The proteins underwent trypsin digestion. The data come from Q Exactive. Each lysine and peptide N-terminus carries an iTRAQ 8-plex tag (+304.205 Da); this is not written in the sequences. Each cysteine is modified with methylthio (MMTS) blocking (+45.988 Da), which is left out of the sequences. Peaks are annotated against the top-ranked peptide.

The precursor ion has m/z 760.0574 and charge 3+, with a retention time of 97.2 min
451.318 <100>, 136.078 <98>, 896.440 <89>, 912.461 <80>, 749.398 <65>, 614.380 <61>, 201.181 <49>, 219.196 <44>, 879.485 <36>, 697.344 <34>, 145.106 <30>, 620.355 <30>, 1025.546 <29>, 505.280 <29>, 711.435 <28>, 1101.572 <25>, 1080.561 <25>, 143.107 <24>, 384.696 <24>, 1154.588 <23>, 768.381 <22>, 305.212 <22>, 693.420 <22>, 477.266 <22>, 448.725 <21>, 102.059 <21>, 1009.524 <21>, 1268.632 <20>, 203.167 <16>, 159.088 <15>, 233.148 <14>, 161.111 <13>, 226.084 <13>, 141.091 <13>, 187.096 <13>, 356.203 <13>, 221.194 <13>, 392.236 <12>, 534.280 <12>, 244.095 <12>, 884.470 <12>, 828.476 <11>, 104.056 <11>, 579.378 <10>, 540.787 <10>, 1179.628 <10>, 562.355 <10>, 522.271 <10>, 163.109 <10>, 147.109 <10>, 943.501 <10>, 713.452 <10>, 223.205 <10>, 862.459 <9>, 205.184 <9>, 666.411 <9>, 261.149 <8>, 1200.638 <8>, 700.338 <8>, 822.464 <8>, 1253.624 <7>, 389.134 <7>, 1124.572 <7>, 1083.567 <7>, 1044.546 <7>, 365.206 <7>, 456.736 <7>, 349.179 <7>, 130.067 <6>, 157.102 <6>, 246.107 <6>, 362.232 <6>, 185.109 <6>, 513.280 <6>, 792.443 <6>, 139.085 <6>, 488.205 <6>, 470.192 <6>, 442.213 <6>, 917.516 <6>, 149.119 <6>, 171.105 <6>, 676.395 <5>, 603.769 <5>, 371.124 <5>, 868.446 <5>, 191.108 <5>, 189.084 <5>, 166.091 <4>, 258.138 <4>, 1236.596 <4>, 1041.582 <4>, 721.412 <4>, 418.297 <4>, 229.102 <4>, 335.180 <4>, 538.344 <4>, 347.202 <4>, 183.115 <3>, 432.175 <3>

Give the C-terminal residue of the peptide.
Lysine, K.

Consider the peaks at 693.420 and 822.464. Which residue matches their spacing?
Between the peaks lies a gap of 129.044, matching glutamate (E), for which the residue mass is 129.043.

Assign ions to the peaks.
y1 451.318 | y2 579.378 | y3 693.420 | y4 822.464 | y5 879.485 | y7 1124.572 | b3 620.355 | b4 749.398 | b5 912.461 | b6 1025.546 | b7 1154.588 | b8 1268.632 | y2-NH3 562.355 | y3-NH3 676.395 | y5-NH3 862.459 | a5 884.470 | imm. Y 136.078 | whole tag 305.212

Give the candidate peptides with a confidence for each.
SLDEYIENMGENQK (0.99)